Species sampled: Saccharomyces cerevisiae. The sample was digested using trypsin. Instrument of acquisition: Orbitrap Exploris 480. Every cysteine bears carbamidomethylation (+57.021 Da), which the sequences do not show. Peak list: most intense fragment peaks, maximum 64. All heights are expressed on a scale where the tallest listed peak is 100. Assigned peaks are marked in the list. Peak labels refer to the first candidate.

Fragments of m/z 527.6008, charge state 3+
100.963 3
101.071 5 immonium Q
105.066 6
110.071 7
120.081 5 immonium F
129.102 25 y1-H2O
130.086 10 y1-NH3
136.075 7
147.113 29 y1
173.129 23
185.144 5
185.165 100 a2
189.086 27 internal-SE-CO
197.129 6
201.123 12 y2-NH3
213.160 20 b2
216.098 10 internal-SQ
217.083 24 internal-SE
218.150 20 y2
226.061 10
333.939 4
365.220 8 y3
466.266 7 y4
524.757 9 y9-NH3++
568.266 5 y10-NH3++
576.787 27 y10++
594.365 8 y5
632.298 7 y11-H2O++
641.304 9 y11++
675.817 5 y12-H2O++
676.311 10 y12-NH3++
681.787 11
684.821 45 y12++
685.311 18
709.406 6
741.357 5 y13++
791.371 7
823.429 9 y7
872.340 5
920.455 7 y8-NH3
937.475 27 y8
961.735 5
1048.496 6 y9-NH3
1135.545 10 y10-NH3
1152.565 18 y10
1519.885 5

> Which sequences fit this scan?
VISESQNNDKTFAK
Match confidence: 99%

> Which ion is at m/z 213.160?
mz=213.160; ion=b2; description=the first 2 residues (VI), charge 1+

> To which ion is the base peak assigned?
It is a2 at m/z 185.165: the first 2 residues (VI), charge 1+, minus CO.